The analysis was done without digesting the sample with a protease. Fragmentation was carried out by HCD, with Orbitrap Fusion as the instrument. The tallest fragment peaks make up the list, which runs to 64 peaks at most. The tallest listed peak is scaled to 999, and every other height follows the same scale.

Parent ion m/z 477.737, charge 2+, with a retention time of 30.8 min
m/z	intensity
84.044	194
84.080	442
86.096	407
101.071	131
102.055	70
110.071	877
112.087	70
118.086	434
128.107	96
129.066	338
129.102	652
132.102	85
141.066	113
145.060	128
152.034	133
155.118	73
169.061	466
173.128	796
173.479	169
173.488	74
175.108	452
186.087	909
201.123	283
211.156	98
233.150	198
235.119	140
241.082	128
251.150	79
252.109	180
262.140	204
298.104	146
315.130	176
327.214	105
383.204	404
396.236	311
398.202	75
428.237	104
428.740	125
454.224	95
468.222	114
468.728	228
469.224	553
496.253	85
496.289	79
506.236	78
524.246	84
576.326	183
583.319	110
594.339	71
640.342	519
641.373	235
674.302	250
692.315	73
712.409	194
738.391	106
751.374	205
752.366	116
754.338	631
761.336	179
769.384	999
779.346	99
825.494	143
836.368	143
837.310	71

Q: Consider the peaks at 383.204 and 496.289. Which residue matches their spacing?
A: Gap of 113.085 observed, consistent with residue mass 113.084 for leucine or isoleucine (L/I).

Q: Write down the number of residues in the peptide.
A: A total of 9 residues.

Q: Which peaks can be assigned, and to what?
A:
y1	132.102
y3	383.204
y4	496.289
y5	583.319
y6	640.342
y7	769.384
b2	186.087
b3	315.130
y7-H2O	751.374
b2-NH3	169.061
b3-NH3	298.104
precursor-H2O^2	468.728
precursor-NH3^2	469.224
internal GS	145.060
internal SI-CO	173.128
internal SI	201.123
internal IH	251.150
internal HN	252.109
imm(E-H2O)	84.044
imm(L/I)	86.096
imm(Q)	101.071
imm(E)	102.055
imm(H)	110.071

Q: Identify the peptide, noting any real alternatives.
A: GQEGSIHNL (confidence 99%)

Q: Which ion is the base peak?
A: m/z: 769.384 | Ion: y7 | Description: the last 7 residues (EGSIHNL), charge 1+

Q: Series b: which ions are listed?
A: b2 and b3.

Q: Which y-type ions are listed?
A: y1, y3, y4, y5, y6 and y7.